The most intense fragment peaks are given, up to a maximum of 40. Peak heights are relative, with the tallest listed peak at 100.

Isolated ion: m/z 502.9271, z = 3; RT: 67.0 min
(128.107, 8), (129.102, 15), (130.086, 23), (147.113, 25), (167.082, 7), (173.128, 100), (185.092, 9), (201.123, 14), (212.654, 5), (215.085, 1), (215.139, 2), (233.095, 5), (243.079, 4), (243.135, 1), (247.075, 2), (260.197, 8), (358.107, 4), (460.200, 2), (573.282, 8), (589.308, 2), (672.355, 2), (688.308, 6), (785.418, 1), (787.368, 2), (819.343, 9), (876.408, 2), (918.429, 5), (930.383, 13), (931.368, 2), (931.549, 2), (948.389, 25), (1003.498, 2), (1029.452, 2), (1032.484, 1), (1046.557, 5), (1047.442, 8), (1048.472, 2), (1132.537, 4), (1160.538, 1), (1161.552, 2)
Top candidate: SLEMDIMRGDVLK
P(correct): 0.99
Mods: none | Error: +0.9 ppm | Intensity explained: 57% | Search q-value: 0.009 | Neutral mass: 1505.759 Da | Order not fixed by the main ion series: S1-L2, M4-D5, I6-V11
Ions assigned:
(128.107, 8) ?, (129.102, 15) y1-H2O, (130.086, 23) y1-NH3, (147.113, 25) y1, (167.082, 7) ?, (173.128, 100) a2, (185.092, 9) ?, (201.123, 14) b2, (212.654, 5) ?, (215.085, 1) ?, (215.139, 2) LE-CO internal, (233.095, 5) ?, (243.079, 4) ?, (243.135, 1) LE internal, (247.075, 2) MD internal, (260.197, 8) y2, (358.107, 4) ?, (460.200, 2) MRGD internal, (573.282, 8) ?, (589.308, 2) y10²⁺, (672.355, 2) ?, (688.308, 6) ?, (785.418, 1) ?, (787.368, 2) ?, (819.343, 9) ?, (876.408, 2) ?, (918.429, 5) ?, (930.383, 13) ?, (931.368, 2) ?, (931.549, 2) y8, (948.389, 25) ?, (1003.498, 2) ?, (1029.452, 2) ?, (1032.484, 1) ?, (1046.557, 5) ?, (1047.442, 8) ?, (1048.472, 2) ?, (1132.537, 4) ?, (1160.538, 1) ?, (1161.552, 2) ?

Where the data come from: Sample species: Hyphomicrobium sp. MC8b. The sample: strain: MC8b; material: cells; medium: mineral minimal medium; time: exponential phase; genome: PRJEB40967. Protein digestion was performed with trypsin. MS/MS acquired on Q Exactive HF.